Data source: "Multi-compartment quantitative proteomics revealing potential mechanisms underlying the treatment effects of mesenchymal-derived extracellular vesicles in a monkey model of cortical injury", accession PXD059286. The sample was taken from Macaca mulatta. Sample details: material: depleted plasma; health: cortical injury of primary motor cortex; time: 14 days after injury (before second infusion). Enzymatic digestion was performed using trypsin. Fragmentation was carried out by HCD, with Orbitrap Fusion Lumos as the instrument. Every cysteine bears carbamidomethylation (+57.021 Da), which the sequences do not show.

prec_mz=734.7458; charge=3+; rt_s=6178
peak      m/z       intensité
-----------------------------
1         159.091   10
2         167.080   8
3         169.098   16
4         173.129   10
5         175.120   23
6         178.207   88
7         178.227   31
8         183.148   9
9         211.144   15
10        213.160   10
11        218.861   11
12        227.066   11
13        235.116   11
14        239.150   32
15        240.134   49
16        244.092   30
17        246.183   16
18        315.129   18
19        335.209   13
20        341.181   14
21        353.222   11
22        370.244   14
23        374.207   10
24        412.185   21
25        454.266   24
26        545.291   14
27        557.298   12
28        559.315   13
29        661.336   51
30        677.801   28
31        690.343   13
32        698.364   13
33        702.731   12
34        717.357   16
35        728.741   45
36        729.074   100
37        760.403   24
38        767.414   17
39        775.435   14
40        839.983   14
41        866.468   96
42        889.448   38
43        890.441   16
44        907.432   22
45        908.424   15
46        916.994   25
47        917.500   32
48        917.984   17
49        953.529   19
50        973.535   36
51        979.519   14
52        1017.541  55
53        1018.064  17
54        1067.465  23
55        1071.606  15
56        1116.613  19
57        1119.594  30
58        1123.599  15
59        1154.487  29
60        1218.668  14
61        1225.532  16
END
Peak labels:
ion	m/z
y2	246.183
y6	661.336
y7	760.403
y8	889.448
y9	1017.541
y10	1116.613
y15++	866.468
y16++	916.994
b3	370.244
b8	973.535
b2-H2O	239.150
b2-NH3	240.134
b3-NH3	353.222
b4-NH3	454.266
prec-H2O+++	728.741
prec-NH3+++	729.074
int PL-CO	183.148
int PL	211.144
int LV	213.160
int PLY	374.207
y16++ 13C	917.500
Assignment: QKLTPLYELVKEVPCASVK [high]
Modified residues: only the fixed ones
Formula: C100H168N24O29S
Backbone bonds with an ion: 9 of 18
Precursor neutral mass: 2201.216 Da